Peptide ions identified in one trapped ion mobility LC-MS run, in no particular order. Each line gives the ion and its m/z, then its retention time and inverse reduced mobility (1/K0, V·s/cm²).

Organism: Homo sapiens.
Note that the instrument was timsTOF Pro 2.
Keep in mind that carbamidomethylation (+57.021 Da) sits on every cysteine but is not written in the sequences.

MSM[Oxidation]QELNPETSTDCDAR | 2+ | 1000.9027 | 44.7 min | 1.150
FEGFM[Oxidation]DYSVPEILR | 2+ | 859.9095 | 87.0 min | 1.080
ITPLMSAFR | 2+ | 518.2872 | 67.9 min | 0.877
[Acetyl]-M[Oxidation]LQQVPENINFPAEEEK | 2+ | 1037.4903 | 80.2 min | 1.199
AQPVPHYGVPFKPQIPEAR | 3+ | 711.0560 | 61.9 min | 0.959
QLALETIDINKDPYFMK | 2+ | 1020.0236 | 81.0 min | 1.245
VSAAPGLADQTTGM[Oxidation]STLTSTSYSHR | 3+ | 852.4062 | 54.1 min | 1.074
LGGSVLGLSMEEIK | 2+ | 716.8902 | 79.7 min | 1.017
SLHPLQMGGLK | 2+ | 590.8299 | 51.4 min | 0.951
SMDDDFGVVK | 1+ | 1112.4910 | 56.7 min | 1.422
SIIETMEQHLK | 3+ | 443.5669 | 66.6 min | 0.820
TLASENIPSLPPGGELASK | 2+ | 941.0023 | 70.7 min | 1.165
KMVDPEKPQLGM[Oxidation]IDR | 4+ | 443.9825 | 45.3 min | 0.836
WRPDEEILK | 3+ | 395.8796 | 55.3 min | 0.701
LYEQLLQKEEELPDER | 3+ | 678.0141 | 67.8 min | 0.946
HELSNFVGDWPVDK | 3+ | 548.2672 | 69.1 min | 0.866
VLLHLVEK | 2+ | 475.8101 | 48.5 min | 0.878
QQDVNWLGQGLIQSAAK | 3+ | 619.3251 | 79.3 min | 0.923
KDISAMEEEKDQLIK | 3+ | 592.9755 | 49.8 min | 0.911
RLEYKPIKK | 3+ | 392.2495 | 25.9 min | 0.751
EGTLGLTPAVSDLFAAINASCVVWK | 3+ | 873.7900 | 106.2 min | 1.090
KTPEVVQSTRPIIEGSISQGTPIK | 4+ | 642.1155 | 61.3 min | 0.973
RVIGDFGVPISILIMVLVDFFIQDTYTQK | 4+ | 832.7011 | 107.8 min | 1.079
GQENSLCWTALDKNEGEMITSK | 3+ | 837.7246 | 69.5 min | 0.974
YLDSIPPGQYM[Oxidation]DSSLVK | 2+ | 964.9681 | 68.1 min | 1.230
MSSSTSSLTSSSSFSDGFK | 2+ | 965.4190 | 61.0 min | 1.165
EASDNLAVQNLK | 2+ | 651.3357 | 49.1 min | 0.977
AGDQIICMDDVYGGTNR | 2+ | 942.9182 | 67.9 min | 1.132
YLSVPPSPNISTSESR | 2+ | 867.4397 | 60.7 min | 1.100
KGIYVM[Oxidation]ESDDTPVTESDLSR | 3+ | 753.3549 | 56.7 min | 0.950
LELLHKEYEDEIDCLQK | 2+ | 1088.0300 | 65.0 min | 1.248
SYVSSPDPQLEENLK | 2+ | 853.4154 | 60.2 min | 1.109
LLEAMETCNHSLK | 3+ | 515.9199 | 48.9 min | 0.856
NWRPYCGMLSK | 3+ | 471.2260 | 53.0 min | 0.833
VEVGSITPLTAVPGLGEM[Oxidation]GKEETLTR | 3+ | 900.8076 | 80.6 min | 1.031
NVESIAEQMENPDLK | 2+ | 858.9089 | 68.9 min | 1.121
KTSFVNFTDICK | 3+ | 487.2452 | 59.9 min | 0.804
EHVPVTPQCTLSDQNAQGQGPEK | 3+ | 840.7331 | 46.0 min | 0.978
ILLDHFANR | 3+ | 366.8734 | 53.5 min | 0.752
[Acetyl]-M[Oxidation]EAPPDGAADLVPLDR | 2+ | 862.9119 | 79.2 min | 1.081
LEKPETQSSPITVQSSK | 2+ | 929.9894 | 40.5 min | 1.143
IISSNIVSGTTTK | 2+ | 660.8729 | 48.3 min | 0.988
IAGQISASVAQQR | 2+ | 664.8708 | 42.7 min | 0.972
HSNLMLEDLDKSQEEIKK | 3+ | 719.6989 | 53.4 min | 0.980
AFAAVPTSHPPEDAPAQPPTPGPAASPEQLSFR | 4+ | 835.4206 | 72.6 min | 1.052
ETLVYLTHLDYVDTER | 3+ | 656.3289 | 76.4 min | 0.895
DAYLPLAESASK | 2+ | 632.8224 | 61.6 min | 0.953
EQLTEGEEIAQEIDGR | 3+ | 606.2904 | 69.0 min | 0.914
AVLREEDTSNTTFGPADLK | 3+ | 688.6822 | 58.6 min | 0.915
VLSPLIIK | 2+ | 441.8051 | 65.6 min | 0.849
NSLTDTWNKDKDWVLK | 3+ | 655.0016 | 68.9 min | 0.933
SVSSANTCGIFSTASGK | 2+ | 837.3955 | 54.1 min | 1.073
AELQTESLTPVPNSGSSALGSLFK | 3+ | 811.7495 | 87.8 min | 0.975
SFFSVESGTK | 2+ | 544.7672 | 55.5 min | 0.889
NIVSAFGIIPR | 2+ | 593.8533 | 81.4 min | 0.968
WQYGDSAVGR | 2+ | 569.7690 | 44.9 min | 0.921
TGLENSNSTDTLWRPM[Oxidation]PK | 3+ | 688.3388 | 55.1 min | 0.952
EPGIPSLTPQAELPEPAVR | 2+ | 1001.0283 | 79.8 min | 1.161
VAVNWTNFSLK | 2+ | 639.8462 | 76.8 min | 0.937
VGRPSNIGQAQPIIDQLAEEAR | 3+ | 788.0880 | 74.4 min | 0.959
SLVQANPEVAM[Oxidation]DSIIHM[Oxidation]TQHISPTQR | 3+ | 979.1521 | 65.9 min | 1.129
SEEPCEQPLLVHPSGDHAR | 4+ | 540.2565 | 43.0 min | 0.846
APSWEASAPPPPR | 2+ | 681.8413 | 50.1 min | 0.984
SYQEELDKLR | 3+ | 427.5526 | 50.2 min | 0.784
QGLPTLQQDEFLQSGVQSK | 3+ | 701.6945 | 74.7 min | 0.965
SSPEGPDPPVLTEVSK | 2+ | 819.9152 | 60.1 min | 1.065
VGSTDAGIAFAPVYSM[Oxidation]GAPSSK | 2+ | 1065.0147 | 69.4 min | 1.196
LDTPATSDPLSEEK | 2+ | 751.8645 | 55.0 min | 1.043
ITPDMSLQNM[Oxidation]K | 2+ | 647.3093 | 47.4 min | 0.973